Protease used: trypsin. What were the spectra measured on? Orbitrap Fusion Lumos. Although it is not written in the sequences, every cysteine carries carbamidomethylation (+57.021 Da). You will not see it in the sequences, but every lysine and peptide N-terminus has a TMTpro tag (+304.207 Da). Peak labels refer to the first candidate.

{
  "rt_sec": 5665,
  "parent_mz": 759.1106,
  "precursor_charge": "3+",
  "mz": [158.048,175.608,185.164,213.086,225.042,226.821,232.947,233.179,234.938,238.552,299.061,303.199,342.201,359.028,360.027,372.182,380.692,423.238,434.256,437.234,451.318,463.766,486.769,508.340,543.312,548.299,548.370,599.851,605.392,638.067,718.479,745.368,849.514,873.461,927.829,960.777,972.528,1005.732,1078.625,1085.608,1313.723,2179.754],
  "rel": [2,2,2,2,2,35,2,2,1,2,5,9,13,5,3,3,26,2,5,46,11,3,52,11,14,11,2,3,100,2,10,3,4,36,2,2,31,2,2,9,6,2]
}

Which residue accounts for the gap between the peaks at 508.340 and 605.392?
The interval measures 97.052 and matches proline (P), residue mass 97.053.

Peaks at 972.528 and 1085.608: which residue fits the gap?
The spacing of 113.080 matches leucine or isoleucine (L/I), whose residue mass is 113.084.

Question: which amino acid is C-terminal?
K (lysine).

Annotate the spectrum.
213.086 PD internal | 303.199 y3 2+ | 342.201 LLD internal | 434.256 b1 | 451.318 y1 | 508.340 y2 | 548.299 b2 | 605.392 y3 | 718.479 y4 | 849.514 y5 | 873.461 b5 | 972.528 b6 | 1085.608 b7 | 1313.723 b9

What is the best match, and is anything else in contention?
ENPDLVLLDIMLPGK
Conf.: 99%

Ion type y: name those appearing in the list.
y1, y2, y3, y4 and y5.

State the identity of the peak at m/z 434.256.
The ion b1 gives the peak at m/z 434.256; it corresponds to the first residue (E), charge 1+.

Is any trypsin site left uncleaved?
No missed cleavages.